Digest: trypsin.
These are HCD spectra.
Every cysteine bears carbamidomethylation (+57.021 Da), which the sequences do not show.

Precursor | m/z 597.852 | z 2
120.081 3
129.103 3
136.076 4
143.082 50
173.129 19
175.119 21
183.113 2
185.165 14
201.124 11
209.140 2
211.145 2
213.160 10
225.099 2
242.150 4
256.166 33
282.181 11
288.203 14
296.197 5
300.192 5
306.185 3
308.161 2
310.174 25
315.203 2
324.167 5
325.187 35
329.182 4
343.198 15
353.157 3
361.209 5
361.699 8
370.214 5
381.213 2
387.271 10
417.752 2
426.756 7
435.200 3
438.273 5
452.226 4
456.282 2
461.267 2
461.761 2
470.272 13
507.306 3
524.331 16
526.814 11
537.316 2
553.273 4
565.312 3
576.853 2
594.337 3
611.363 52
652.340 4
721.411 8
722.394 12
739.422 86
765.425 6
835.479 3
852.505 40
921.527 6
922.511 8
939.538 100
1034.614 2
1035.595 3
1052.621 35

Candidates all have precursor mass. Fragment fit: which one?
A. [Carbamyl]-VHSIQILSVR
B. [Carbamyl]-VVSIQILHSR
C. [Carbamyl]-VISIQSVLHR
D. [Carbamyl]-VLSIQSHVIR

The peptide is [Carbamyl]-VLSIQSHVIR (D).

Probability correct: 99%
Annotation:
y1: 175.12
y2: 288.20
y3: 387.27
y4: 524.33
y5: 611.36
y5++: 306.19
y6: 739.42
y6++: 370.21
y7: 852.51
y7++: 426.76
y8: 939.54
y8++: 470.27
y9: 1052.62
y9++: 526.81
b1: 143.08
b2: 256.17
b3: 343.20
b4: 456.28
y4-NH3: 507.31
y5-NH3: 594.34
y6-H2O: 721.41
y6-NH3: 722.39
y6-H2O++: 361.21
y6-NH3++: 361.70
y7-NH3: 835.48
y7-H2O++: 417.75
y8-H2O: 921.53
y8-NH3: 922.51
y8-H2O++: 461.27
y8-NH3++: 461.76
y9-H2O: 1034.61
y9-NH3: 1035.60
b3-H2O: 325.19
b4-H2O: 438.27
a3: 315.20
internal LS-CO: 173.13
internal LS-H2O: 183.11
internal VI-CO: 185.17
internal LS: 201.12
internal VI: 213.16
internal SH: 225.10
internal IQ: 242.15
internal SHV: 324.17
internal SIQ: 329.18
internal QSH: 353.16
internal QSHV: 452.23